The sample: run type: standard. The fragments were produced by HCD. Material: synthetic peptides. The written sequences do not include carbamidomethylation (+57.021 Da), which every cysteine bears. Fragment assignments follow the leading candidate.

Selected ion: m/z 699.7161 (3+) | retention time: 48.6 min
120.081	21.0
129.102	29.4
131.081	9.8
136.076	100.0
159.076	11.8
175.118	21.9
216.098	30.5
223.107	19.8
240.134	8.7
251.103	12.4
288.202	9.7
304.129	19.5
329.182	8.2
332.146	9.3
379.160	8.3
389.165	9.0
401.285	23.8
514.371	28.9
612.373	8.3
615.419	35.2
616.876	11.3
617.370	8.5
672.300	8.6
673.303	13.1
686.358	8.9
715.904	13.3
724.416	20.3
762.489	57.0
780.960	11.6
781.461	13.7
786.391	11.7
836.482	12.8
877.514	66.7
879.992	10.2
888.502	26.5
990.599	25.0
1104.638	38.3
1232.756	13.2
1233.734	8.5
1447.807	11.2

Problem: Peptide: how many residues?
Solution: 18 amino acid residues.

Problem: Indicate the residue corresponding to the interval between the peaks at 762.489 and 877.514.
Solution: The difference is 115.025, which corresponds to aspartate (D), residue mass 115.027.

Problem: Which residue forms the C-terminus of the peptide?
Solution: Arginine, i.e. R.

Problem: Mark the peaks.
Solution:
imm. F	120.081
a2	131.081
imm. Y	136.076
b2	159.076
y1	175.118
int(SQ)	216.098
int(SY-CO)	223.107
int(SY)	251.103
y2	288.202
b3-H2O	304.129
int(SQI)	329.182
int(YSQ)	379.160
y3	401.285
y4	514.371
y5	615.419
y10(2+)	616.876
y12-NH3(2+)	715.904
y12(2+)	724.416
y6	762.489
y13(2+)	780.960
y13(2+) 13C	781.461
y14-NH3(2+)	836.482
y7	877.514
y15-NH3(2+)	879.992
y15(2+)	888.502
y8	990.599
y9	1104.638
y12	1447.807

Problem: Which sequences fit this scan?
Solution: ASYSQISQKNLDFTILLR, firm

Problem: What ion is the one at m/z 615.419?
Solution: The ion y5 gives the peak at m/z 615.419; it corresponds to the last 5 residues (TILLR), charge 1+.

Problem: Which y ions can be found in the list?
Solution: y1, y2, y3, y4, y5, y6, y7, y8, y9, y10, y12, y13 and y15.

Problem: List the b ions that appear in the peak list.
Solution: b2.